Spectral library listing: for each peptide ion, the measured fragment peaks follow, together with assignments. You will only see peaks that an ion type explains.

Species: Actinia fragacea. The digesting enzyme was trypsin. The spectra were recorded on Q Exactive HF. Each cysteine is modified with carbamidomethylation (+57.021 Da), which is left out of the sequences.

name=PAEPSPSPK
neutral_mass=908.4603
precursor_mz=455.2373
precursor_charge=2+
(102.055 0.19) "imm E"
(129.102 0.97) "y1-H2O"
(130.086 0.27) "y1-NH3"
(141.102 0.75) "a2"
(147.112 0.42) "y1"
(169.097 0.97) "b2"
(226.154 0.14) "y2-H2O"
(244.165 0.60) "y2"
(258.144 0.17) "y5(2+)"
(270.144 0.11) "a3"
(298.139 0.46) "b3"
(331.197 0.13) "y3"
(369.176 0.14) "internal PSPS"
(428.250 0.33) "y4"
(482.223 0.07) "b5"
(515.282 0.13) "y5"
(594.324 0.10) "y6-H2O"
(612.333 1.00) "y6"
(723.365 0.35) "y7-H2O"
(741.375 0.33) "y7"
(812.412 0.59) "y8"
ID confidence: firm, 99%

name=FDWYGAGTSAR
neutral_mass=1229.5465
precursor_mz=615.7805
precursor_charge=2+
(112.087 0.08) "imm R-NH3"
(120.080 0.62) "imm F"
(136.075 0.21) "imm Y"
(159.076 0.07) "internal GT"
(159.091 0.93) "imm W"
(175.118 0.09) "y1"
(235.107 0.10) "a2"
(263.101 0.16) "b2"
(449.181 0.09) "b3"
(491.257 0.19) "y5"
(562.292 0.13) "y6"
(619.313 1.00) "y7"
(782.373 0.56) "y8"
(968.450 0.21) "y9"
(1083.470 0.12) "y10"
ID confidence: firm, 99%

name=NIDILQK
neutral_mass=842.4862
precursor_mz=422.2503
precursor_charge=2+
(129.102 0.11) "y1-H2O"
(130.086 0.11) "y1-NH3"
(147.112 0.17) "y1"
(200.138 0.05) "a2"
(228.134 0.09) "b2"
(257.160 0.23) "y2-H2O"
(258.144 0.28) "y2-NH3"
(275.170 0.37) "y2"
(342.201 0.21) "internal IDI"
(343.160 0.09) "b3"
(388.254 0.20) "y3"
(501.336 0.20) "y4"
(599.337 0.08) "y5-NH3"
(616.363 1.00) "y5"
(729.445 0.24) "y6"
ID confidence: firm, 99%